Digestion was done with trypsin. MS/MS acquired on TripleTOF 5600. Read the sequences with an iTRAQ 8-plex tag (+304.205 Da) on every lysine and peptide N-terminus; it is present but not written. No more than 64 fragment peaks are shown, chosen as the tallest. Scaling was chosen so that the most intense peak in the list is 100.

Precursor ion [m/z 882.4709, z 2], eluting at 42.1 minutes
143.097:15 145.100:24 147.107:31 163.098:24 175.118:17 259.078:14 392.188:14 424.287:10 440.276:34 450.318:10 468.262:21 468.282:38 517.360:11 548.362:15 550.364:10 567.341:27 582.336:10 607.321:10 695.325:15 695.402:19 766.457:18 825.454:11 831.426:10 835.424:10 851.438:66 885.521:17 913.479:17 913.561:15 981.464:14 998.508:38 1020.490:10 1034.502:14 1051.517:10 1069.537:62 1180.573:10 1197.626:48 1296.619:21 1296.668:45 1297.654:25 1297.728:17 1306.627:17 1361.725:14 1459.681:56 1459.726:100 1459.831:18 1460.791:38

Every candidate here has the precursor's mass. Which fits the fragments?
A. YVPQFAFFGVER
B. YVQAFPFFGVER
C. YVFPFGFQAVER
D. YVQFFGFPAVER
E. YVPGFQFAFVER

B
Matched b and y ions by option: 8 for A, 12 for B, 7 for C, 9 for D and 7 for E.

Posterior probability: 0.99
Fragment annotation: 175.12 y(1); 607.32 y(5); 851.44 y(7); 998.51 y(8); 1069.54 y(9); 1197.63 y(10); 1296.67 y(11); 468.28 b(1); 567.34 b(2); 695.40 b(3); 1361.73 b(9); 1460.79 b(10); 981.46 y(8)-NH3; 1051.52 y(9)-H2O; 1180.57 y(10)-NH3; 440.28 a(1)